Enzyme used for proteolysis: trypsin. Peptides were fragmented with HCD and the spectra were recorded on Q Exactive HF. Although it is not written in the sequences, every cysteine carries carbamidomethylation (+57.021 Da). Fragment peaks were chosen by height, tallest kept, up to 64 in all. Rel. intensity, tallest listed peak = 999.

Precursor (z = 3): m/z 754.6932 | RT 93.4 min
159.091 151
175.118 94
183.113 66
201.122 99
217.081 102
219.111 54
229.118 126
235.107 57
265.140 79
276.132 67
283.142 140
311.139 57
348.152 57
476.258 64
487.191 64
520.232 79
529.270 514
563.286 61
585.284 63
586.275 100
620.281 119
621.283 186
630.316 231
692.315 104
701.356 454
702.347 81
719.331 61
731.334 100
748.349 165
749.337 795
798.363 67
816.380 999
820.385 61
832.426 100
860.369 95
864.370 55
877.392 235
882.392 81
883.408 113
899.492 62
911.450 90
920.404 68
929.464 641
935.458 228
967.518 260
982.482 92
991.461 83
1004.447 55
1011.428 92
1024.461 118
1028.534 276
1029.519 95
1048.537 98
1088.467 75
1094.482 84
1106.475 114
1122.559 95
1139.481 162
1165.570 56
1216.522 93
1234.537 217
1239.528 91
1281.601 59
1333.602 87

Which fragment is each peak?
175.12  y1 +R
529.27  y4 +PQE
265.14  y4++
630.32  y5 +T
701.36  y6 +A
816.38  y7 +D
929.46  y8 +L
1028.53  y9 +V
217.08  b2 +TD
585.28  b6
748.35  b7 +Y
920.40  b9 +N[Deamidated]G
1106.48  b10 +W
1234.54  b11 +Q
1333.60  b12 +V
798.36  y7-H2O
911.45  y8-H2O
1088.47  b10-H2O
1216.52  b11-H2O
201.12  int(DL-CO)
229.12  int(DL)
487.19  int(N[Deamidated]GWQ)
159.09  Imm-W

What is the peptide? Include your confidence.
TDLGPTYN[Deamidated]GWQVLDATPQER, high, 95%

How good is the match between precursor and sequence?
Expected m/z 754.6940; deviation -1.0 ppm.

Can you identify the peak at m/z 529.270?
The m/z 529.270 peak is y4, meaning the last 4 residues (PQER), charge 1+.

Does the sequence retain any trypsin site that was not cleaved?
Zero.